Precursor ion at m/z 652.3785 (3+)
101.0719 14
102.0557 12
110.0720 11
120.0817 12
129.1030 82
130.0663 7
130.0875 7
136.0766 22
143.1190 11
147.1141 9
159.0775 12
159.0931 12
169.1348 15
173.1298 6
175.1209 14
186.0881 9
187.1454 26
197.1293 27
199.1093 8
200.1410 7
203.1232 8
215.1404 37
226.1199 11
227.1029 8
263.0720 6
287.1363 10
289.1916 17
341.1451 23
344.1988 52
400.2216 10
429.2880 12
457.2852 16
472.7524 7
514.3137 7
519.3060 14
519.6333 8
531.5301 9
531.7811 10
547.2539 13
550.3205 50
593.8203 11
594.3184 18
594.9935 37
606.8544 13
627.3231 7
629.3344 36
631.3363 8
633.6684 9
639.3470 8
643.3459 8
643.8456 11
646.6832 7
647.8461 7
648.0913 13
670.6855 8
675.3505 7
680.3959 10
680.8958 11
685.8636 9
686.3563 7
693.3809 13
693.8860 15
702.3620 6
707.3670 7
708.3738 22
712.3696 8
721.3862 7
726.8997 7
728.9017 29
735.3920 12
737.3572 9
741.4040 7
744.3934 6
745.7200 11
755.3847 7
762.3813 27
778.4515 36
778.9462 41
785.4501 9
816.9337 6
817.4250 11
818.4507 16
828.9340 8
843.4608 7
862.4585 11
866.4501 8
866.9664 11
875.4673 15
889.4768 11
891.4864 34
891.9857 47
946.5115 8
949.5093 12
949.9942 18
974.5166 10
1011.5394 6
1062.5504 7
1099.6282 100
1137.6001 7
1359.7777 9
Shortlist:
* LTGQPVFIPLASTAAKQGR [90%]
Mods: none | Monoisotopic mass: 1954.1000 Da | Precursor error: +7.0 ppm | Neutral mass: 1954.114 Da
Peak identities: 175.1209 is y1 +R | 818.4507 is y8 | 889.4768 is y9 +A | 1099.6282 is y11 +PL | 550.3205 is y11^2+ | 606.8544 is y12^2+ +I | 1359.7777 is y13 +F | 680.3959 is y13^2+ | 778.4515 is y15^2+ +PV | 215.1404 is b2 +LT | 400.2216 is b4 +GQ | 197.1293 is b2-H2O | 187.1454 is a2 | 287.1363 is internal-TGQ | 344.1988 is internal-PVF | 457.2852 is internal-PVFI | 101.0719 is immonium Q | 120.0817 is immonium F | 680.8958 is y13^2+ iso1 | 778.9462 is y15^2+ iso1

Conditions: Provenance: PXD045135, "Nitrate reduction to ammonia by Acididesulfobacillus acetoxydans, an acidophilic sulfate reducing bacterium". Taxonomy: Acididesulfobacillus acetoxydans. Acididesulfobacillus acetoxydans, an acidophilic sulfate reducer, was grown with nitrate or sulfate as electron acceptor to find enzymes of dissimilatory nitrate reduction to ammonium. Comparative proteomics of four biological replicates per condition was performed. The sample: strain: DSM 29876; material: cells; medium: anoxic basal medium with glycerol and yeast extract; time: mid-exponential phase; treatment: sulfate as electron acceptor (20 mM sulfate). The enzyme used for digestion was trypsin. How were the spectra acquired? On Orbitrap Exploris 480, using HCD.